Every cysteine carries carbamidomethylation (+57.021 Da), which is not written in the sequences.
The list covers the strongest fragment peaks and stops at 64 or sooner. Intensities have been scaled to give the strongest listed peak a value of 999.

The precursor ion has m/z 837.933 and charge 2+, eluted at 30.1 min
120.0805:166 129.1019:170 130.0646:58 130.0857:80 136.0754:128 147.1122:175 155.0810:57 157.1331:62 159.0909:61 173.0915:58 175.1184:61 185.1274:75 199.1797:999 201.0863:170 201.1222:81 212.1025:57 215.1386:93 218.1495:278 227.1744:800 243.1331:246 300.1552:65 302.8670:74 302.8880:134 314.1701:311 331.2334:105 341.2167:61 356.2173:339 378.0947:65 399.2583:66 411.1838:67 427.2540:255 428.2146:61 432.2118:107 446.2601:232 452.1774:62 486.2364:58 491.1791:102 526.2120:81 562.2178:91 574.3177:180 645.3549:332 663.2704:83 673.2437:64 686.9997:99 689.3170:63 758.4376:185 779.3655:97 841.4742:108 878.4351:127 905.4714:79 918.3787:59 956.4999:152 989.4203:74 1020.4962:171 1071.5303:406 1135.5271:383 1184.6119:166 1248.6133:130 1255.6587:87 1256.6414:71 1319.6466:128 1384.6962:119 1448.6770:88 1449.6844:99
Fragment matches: y1 +K (147.11), y2 +A (218.15), y3 +I (331.23), y4 +D (446.26), y5 +Q (574.32), y6 +A (645.35), y7 +L (758.44), y8 +M[Oxidation] (905.47), y9 +D (1020.50), y10 +D (1135.53), y11 +L (1248.61), y12 +A (1319.65), y13 +E (1448.68), b2 +LL (227.17), b3 +E (356.22), b4 +A (427.25), y1-H2O (129.10), y1-NH3 (130.09), y2-NH3 (201.12), y8-CH4SO (841.47), y9-CH4SO (956.50), y10-CH4SO (1071.53), y11-CH4SO (1184.61), y13-CH4SO (1384.70), a2 (199.18), a4 (399.26), internal AL-CO (157.13), internal EA-CO (173.09), internal AL (185.13), internal EA (201.09), internal LE-CO (215.14), internal LE (243.13), internal ALD (300.16), internal LEA (314.17), internal DDM[Oxidation] (378.09), internal LAQD (428.21), internal LDDM[Oxidation] (491.18), y13 13C (1449.68)
Likeliest peptide: LLEALDDM[Oxidation]LAQDIAK
Estimated confidence: 0.99
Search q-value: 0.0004
Taxon: Mus musculus
Observed mass: 1673.851 Da

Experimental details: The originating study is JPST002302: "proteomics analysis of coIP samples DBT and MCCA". The sample originates from Mus musculus. The sample: genotype: wild type; treatment: IgG control pull-down. Proteolysis was carried out with trypsin. Precursors were fragmented using HCD; instrument: Q Exactive.